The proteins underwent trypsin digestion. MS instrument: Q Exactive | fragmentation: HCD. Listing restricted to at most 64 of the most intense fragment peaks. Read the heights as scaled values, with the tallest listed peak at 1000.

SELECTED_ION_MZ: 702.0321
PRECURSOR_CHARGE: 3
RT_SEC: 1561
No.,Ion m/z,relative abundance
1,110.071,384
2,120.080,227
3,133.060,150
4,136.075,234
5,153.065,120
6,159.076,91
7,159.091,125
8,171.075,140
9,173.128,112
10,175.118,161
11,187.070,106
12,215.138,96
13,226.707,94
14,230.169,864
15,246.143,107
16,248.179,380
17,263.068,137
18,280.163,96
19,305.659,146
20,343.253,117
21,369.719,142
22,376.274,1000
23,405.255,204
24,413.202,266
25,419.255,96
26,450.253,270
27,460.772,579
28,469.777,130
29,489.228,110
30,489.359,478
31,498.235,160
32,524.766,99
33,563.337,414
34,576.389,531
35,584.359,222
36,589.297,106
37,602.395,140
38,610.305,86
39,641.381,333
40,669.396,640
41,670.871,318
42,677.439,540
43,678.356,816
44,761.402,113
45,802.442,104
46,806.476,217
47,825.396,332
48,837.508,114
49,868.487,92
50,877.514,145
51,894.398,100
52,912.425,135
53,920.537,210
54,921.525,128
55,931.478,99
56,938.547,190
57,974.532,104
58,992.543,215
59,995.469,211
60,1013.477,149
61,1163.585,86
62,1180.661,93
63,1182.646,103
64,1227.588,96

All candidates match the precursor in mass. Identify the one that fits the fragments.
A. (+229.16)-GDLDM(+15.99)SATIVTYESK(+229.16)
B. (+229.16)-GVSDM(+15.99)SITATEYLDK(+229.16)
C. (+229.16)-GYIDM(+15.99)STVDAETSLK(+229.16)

C, i.e. (+229.16)-GYIDM(+15.99)STVDAETSLK(+229.16).

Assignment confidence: high
Identified fragments: 376.27 = y1, 230.17 = tag ion, 678.36 = b4, 677.44 = y4, 576.39 = y3, 489.36 = y2, 563.34 = b3, 825.40 = b5, 450.25 = b2, 136.08 = Imm-Y, 806.48 = y5, 992.54 = y7, 995.47 = b7-H2O, 1013.48 = b7, 877.51 = y6, 263.07 = internal DM(+15.99), 912.43 = b6, 761.40 = b5-CH4SO, 187.07 = internal DA, 974.53 = y7-H2O, 159.08 = internal DA-CO, 1163.59 = b9-CH4SO